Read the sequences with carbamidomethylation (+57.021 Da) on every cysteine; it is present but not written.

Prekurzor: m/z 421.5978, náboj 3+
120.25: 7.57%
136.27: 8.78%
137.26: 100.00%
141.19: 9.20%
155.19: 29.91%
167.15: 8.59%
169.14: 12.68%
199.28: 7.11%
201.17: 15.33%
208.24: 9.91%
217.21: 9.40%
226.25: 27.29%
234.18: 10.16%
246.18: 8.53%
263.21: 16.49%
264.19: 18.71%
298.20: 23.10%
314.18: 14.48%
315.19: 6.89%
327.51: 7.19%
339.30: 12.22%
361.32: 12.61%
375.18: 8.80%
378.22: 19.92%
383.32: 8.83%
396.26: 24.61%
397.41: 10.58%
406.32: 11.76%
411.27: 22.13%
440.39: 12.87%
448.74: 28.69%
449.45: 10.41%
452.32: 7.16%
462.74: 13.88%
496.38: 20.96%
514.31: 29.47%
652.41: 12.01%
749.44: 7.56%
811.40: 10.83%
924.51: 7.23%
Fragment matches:
  155.19 y1
  226.25 y2
  339.30 y3
  452.32 y4
  652.41 y6
  749.44 y7
  375.18 y7^2
  264.19 b2
  378.22 b3
  514.31 b4
  811.40 b7
  406.32 b7^2
  924.51 b8
  462.74 b8^2
  137.26 y1-H2O
  208.24 y2-H2O
  246.18 b2-H2O
  496.38 b4-H2O
Ranking: {"R(+10.01)PNK(+8.01)PAELIAK(+8.01)": "99%"}
Mass error: -0.1 ppm
Bond coverage: 8 of 10
Measured neutral mass: 1261.772 Da
Stretches of unproven order: R1-P2, A6-E7

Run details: Source species: Homo sapiens. The data come from Orbitrap Fusion. Fragments were measured at unit resolution, so match them within 0.5 m/z.